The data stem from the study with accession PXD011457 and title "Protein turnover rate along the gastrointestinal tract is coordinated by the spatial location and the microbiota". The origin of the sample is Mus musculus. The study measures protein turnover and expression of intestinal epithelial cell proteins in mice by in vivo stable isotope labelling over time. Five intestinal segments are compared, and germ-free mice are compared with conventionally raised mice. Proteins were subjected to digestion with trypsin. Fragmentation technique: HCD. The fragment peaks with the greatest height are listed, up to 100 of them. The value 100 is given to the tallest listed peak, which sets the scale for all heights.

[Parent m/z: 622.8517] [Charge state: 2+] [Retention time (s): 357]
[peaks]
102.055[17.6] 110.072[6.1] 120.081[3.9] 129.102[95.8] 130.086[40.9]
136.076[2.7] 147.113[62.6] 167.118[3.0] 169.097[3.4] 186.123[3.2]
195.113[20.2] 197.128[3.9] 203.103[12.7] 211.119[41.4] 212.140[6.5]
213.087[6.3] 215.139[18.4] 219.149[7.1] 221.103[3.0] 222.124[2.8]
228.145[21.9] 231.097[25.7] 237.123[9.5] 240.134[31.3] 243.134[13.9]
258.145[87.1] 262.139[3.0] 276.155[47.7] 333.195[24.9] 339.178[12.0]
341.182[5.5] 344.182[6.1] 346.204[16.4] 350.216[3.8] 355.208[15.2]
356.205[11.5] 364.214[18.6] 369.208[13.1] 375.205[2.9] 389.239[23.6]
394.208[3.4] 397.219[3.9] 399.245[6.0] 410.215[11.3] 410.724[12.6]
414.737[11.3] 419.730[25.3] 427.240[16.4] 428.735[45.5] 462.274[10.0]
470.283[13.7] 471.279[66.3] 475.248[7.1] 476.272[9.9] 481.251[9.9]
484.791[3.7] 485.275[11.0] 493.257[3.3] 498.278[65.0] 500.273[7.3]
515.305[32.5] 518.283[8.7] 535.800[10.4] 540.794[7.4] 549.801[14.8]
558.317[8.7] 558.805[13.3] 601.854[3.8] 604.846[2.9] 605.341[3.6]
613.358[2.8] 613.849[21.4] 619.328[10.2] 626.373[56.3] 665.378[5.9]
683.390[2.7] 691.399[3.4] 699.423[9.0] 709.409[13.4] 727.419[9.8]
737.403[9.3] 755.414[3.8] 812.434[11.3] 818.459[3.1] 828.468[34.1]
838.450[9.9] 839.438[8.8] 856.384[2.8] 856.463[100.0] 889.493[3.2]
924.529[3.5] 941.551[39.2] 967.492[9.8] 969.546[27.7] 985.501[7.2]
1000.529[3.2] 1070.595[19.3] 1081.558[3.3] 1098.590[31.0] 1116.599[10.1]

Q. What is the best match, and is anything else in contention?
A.
1. ARQAAKTEIEK: very high, 99%

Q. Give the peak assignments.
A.
147.113 y1
276.155 y2
389.239 y3
518.283 y4
619.328 y5
818.459 y7
889.493 y8
228.145 b2
356.205 b3
427.240 b4
498.278 b5
626.373 b6
727.419 b7
364.214 b7^2+
856.463 b8
428.735 b8^2+
969.546 b9
485.275 b9^2+
1098.590 b10
549.801 b10^2+
129.102 y1-H2O
130.086 y1-NH3
258.145 y2-H2O
500.273 y4-H2O
1000.529 y9-NH3
211.119 b2-NH3
339.178 b3-NH3
410.215 b4-NH3
481.251 b5-NH3
709.409 b7-H2O
355.208 b7-H2O^2+
838.450 b8-H2O
839.438 b8-NH3
419.730 b8-H2O^2+
476.272 b9-H2O^2+
1081.558 b10-NH3
540.794 b10-H2O^2+
399.245 a4
470.283 a5
699.423 a7
828.468 a8
941.551 a9
1070.595 a10
613.849 parent-H2O^2+
203.103 int. TE-CO
213.087 int. TE-H2O
215.139 int. EI-CO
231.097 int. TE
243.134 int. EI
344.182 int. TEI
102.055 imm. E

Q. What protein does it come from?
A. Proteasome subunit alpha type-3 (Psma3, O70435), residues 169 to 179.

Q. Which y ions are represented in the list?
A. y1, y2, y3, y4, y5, y7 and y8.